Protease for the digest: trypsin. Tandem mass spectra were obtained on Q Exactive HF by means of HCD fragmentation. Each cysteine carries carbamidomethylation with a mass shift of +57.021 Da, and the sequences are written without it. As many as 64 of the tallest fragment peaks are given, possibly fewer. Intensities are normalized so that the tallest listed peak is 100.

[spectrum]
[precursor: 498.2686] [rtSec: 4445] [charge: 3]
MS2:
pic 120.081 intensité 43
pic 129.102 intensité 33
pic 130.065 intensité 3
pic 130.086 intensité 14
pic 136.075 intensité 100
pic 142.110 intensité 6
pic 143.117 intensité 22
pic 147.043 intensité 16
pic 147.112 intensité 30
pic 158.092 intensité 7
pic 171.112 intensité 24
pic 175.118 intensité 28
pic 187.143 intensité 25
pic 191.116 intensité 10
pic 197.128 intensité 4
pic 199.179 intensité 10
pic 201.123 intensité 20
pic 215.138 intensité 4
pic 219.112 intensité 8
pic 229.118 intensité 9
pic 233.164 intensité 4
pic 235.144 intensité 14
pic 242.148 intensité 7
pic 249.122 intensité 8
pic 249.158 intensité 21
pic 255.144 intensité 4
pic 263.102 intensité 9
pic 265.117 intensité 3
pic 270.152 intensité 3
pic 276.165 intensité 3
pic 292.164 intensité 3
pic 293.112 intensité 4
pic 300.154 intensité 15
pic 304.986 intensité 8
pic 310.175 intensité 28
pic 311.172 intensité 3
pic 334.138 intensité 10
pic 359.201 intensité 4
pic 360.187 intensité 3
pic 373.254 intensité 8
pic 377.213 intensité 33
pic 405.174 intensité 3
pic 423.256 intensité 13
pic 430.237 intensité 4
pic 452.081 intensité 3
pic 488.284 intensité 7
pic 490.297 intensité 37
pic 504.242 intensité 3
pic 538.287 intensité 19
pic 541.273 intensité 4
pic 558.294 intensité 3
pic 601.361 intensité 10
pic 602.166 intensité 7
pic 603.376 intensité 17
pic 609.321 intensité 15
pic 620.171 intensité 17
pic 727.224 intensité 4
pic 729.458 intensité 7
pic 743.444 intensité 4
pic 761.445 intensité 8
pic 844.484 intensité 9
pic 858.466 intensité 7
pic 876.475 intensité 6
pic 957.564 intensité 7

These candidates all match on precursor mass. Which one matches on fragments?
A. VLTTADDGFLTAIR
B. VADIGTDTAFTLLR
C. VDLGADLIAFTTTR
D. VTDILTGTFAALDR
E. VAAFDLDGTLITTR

Option E, VAAFDLDGTLITTR. b and y ions matched in the spectrum: 1 for A, 2 for B, 3 for C, 2 for D and 10 for E.

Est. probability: 0.99
Assignments:
| m/z | ion |
|---|---|
| 120.081 | Imm-F |
| 490.297 | y4+ |
| 377.213 | y3+ |
| 175.118 | y1+ |
| 171.112 | b2+ |
| 143.117 | a2+ |
| 603.376 | y5+ |
| 334.138 | internal AFD |
| 761.445 | y7+ |
| 858.466 | y8-H2O+ |
| 242.148 | b3+ |
| 158.092 | y1-NH3+ |
| 876.475 | y8+ |
| 359.201 | y3-H2O+ |
| 743.444 | y7-H2O+ |
| 504.242 | b5+ |
| 405.174 | internal AAFD |
| 276.165 | y2+ |
| 360.187 | y3-NH3+ |